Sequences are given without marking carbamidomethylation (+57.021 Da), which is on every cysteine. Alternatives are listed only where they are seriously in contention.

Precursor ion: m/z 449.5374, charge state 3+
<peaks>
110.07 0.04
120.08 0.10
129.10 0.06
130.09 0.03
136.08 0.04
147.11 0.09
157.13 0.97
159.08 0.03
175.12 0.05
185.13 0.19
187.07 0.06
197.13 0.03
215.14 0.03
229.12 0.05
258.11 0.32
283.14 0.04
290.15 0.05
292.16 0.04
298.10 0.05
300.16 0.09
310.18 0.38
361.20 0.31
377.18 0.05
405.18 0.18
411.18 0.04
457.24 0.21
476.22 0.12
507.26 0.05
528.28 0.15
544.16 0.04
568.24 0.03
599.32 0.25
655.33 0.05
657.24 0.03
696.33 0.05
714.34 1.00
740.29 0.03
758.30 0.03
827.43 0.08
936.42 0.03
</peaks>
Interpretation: LCHMDTIDWR (confidence 90%)
Mods: only the fixed ones; Molecular formula: C57H87N17O17S2; Calculated mass: 1345.5907 Da; Share of listed intensity explained: 12%; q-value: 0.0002; Observed mass: 1345.590 Da; Order not shown by the fragments: L1-H3, M4-D5
Fragment annotation: {"110.07": "imm H", "175.12": "y1", "361.20": "y2", "411.18": "b3", "476.22": "y3", "657.24": "b5", "740.29": "b6-H2O", "758.30": "b6", "936.42": "y7"}

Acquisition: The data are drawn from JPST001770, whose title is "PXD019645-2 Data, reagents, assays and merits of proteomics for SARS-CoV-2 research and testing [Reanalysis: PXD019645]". The peptides come from proteins digested with trypsin. Run on Orbitrap Fusion Lumos.